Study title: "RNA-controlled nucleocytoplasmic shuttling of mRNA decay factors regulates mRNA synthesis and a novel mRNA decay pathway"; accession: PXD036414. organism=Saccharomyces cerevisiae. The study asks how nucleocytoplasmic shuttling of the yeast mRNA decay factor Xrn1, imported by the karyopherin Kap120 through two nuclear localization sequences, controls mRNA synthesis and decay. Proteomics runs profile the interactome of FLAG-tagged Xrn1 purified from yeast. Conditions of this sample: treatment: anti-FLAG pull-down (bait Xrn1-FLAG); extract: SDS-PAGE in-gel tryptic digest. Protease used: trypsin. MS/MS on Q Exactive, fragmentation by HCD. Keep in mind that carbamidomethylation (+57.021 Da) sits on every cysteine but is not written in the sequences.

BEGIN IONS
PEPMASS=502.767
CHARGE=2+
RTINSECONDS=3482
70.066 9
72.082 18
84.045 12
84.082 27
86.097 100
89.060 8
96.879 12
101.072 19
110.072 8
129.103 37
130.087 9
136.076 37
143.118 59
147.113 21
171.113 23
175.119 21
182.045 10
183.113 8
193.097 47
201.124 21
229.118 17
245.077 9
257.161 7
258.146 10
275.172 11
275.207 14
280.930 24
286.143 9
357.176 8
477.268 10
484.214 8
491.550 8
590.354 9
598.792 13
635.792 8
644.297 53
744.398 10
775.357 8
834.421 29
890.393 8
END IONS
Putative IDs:
* GLDELSDKK, probability 99%
Modifications: none
Formula: C42H73N11O17
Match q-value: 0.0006
From protein: Tricalbin-2 (TCB2, P48231)
Precursor neutral mass: 1003.519 Da
Residues whose order the peaks leave open: G1-L2, S6-D7
Fragment ions:
mz,ion
84.045,imm E-H2O
84.082,imm K-NH3
86.097,imm L/I
129.103,y1-H2O
130.087,y1-NH3
143.118,a2
147.113,y1
171.113,b2
258.146,a3
275.207,y2
286.143,b3
477.268,y4
590.354,y5
834.421,y7